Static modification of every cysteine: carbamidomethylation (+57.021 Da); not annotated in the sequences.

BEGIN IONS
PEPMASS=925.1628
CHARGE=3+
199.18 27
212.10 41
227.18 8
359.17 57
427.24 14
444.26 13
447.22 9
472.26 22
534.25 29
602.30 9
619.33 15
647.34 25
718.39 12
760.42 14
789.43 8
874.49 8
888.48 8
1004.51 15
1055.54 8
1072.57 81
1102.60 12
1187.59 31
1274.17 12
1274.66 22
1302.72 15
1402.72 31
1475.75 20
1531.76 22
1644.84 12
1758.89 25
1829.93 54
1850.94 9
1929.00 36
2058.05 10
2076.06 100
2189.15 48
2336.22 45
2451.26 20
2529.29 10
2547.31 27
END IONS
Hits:
#1 LLPNFIFVANIESKDPSQIISGNEK - very high, 99%
Monoisotopic mass: 2772.4698 Da
Precursor mass error: -1.2 ppm
Intensity explained: 82%
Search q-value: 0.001
Protein match: Glycine--tRNA ligase beta subunit (glyS, A0AB37VI91)
Protein positions: 297-321
Organism: Enterobacter cloacae
Measured neutral mass: 2772.467 Da
Order not fixed by the main ion series: P3-N4, S13-K14, P16-S17, G22-K25
Ion assignments:
a2 199.18
int(PN) 212.10
b2 227.18
int(PNF) 359.17
y4 447.22
int(LPNF) 472.26
y5 534.25
int(PNFIF) 619.33
y6 647.34
int(PNFIFV) 718.39
y7 760.42
y8 888.48
y10-NH3 1055.54
y10 1072.57
y11 1187.59
y13 1402.72
y14 1531.76
y15 1644.84
y16 1758.89
y17 1829.93
y18 1929.00
y19-H2O 2058.05
y19 2076.06
y20 2189.15
y21 2336.22
y23-H2O 2529.29
y23 2547.31

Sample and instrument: Species of origin: Enterobacter cloacae. Cells treated overnight with probe plus NV716 were bead-lysed, clicked to desthiobiotin-PEG3-azide and enriched on streptavidin. Proteins ran briefly into a NuPAGE gel and were trypsin digested. LC-MS/MS ran on a Q Exactive Plus with HCD, label-free quantification. Sample conditions: strain: ATCC 23355; material: cell lysate; extract: streptavidin enrichment of click-labelled proteins. Digestion protease: trypsin. Spectra were acquired on Q Exactive Plus. The peak lists were processed by MaxQuant, which moves fragments of known charge to their 1+ m/z.